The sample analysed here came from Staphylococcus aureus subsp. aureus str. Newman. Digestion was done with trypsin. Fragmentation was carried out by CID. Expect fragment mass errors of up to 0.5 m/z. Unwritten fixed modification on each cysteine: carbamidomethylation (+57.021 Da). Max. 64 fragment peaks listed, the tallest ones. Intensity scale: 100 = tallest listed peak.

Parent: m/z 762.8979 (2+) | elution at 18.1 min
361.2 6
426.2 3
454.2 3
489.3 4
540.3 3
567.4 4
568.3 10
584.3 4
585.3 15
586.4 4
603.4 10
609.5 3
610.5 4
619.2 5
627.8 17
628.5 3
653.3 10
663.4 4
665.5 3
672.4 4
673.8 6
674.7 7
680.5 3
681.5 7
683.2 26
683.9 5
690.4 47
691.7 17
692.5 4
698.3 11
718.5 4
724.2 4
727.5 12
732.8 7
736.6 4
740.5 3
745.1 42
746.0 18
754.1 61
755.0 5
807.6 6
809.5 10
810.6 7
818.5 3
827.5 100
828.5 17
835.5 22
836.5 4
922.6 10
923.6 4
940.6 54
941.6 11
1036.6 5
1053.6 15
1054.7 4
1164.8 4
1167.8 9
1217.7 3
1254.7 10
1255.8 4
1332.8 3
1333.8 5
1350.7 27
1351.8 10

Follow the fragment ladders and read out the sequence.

Given a precursor m/z of 762.8979 and a charge of 2+, the neutral mass equals 1523.781 Da.

y ions in order from the C-terminus, measured from water plus a proton (19.018):
y 361.2: +342.2 = perhaps R + W (order unknown)
y 489.3: +128.1 = K/Q
y 603.4: +114.1 = N
y 690.4: +87.0 = S
y 827.5: +137.1 = H
y 940.6: +113.1 = L/I
y 1053.6: +113.0 = L/I
y 1167.8: +114.2 = N
y 1254.7: +86.9 = S
Difference between MH+ and the last y ion: 270.1 = perhaps N + R (order unknown)

The b ladder begins at 1.007 (a proton) and is read from the N-terminus:
b 585.3: +584.3 = an unassigned stretch
b 698.3: +113.0 = L/I
b 835.5: +137.2 = H
b 922.6: +87.1 = S
b 1164.8: +242.2 = perhaps E + L/I, or K/Q + N (order unknown)
b 1350.7: +185.9 = perhaps W, or A + D, or E + G, or S + V (order unknown)
From the end of the b ladder to the whole peptide (MH+, less water): 156.1 = R

Partial sequence: <gap 270.1>SNLLHSN(K/Q)<gap 185.9>R. L is written for L/I.

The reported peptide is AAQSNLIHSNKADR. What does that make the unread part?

270.1: AAQ, 270.133 by calculation
185.9: AD, 186.064 by calculation
Whole peptide: calculated 1523.780 Da, measured 1523.781.

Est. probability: 99%
Peak identities:
* 361.2 = y3
* 489.3 = y4
* 603.4 = y5
* 690.4 = y6
* 827.5 = y7
* 940.6 = y8
* 1053.6 = y9
* 1167.8 = y10
* 584.3 = y10++
* 1254.7 = y11
* 627.8 = y11++
* 727.5 = y13++
* 585.3 = b6
* 698.3 = b7
* 835.5 = b8
* 922.6 = b9
* 1164.8 = b11
* 1350.7 = b13
* 672.4 = y6-H2O
* 809.5 = y7-H2O
* 683.2 = y12-H2O++
* 454.2 = b5-H2O
* 567.4 = b6-H2O
* 568.3 = b6-NH3
* 680.5 = b7-H2O
* 681.5 = b7-NH3
* 818.5 = b8-NH3
* 1217.7 = b12-H2O
* 1332.8 = b13-H2O
* 1333.8 = b13-NH3
* 807.6 = a8
* 754.1 = precursor-H2O++
* 828.5 = y7 isotope
* 836.5 = b8 isotope
* 941.6 = y8 isotope
* 1054.7 = y9 isotope
* 1255.8 = y11 isotope
* 1351.8 = b13 isotope